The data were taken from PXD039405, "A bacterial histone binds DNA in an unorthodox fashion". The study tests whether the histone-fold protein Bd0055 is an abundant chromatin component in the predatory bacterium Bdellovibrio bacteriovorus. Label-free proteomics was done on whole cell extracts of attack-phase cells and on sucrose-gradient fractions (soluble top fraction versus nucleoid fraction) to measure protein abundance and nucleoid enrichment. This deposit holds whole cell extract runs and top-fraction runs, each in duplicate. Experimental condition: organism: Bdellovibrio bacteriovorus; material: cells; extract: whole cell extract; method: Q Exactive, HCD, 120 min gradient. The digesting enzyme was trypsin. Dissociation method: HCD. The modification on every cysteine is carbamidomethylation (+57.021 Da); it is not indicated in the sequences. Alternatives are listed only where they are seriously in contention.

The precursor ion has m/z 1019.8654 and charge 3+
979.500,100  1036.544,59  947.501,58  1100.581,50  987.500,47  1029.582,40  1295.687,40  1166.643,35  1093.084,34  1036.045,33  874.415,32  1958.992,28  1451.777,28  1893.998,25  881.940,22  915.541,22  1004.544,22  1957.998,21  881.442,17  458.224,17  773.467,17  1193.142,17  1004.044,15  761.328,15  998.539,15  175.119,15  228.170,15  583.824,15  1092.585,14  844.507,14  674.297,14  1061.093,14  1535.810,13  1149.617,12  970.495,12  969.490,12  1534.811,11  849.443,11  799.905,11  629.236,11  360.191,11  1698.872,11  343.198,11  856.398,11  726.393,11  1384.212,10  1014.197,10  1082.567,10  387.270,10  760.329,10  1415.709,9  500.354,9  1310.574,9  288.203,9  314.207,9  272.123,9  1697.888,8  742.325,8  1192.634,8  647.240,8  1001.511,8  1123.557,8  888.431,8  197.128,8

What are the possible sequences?
VKDDSESLLLPVYM(+15.99)GVEHNAASWLVLR, 0.99

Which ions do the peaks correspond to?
{"y_1": 175.12, "y_2": 288.20, "y_3": 387.27, "y_4": 500.35, "y_6": 773.47, "y_7": 844.51, "y_8": 915.54, "y_9": 1029.58, "y_10": 1166.64, "y_10++": 583.82, "y_11": 1295.69, "y_13": 1451.78, "y_13++": 726.39, "y_14++": 799.91, "y_15++": 881.44, "y_17": 1958.00, "y_17++": 979.50, "y_18++": 1036.05, "y_19++": 1092.59, "y_21++": 1192.63, "y_25++": 1415.71, "b_2": 228.17, "b_3": 343.20, "b_4": 458.22, "b_6": 674.30, "b_7": 761.33, "b_8": 874.42, "b_9": 987.50, "b_10": 1100.58, "y_10-NH3": 1149.62, "y_14-CH4SO": 1534.81, "y_15-CH4SO++": 849.44, "y_17-CH4SO": 1894.00, "y_17-CH4SO++": 947.50, "y_17-H2O++": 970.50, "y_18-CH4SO++": 1004.04, "b_8-H2O": 856.40, "b_9-H2O": 969.49, "b_10-H2O": 1082.57, "internal PV": 197.13, "internal SLL": 314.21, "internal PVY": 360.19, "y_15++ isotope": 881.94, "y_18-CH4SO++ isotope": 1004.54, "y_18++ isotope": 1036.54, "y_19++ isotope": 1093.08, "y_21++ isotope": 1193.14, "y_14-CH4SO isotope": 1535.81, "y_17 isotope": 1958.99}

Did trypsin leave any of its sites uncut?
1, namely after K2.

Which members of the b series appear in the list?
b2, b3, b4, b6, b7, b8, b9 and b10.

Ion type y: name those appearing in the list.
y1, y2, y3, y4, y6, y7, y8, y9, y10, y11, y13, y14, y15, y17, y18, y19, y21 and y25.

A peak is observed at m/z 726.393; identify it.
mz=726.393; ion=y_13++; description=the last 13 residues (GVEHNAASWLVLR), charge 2+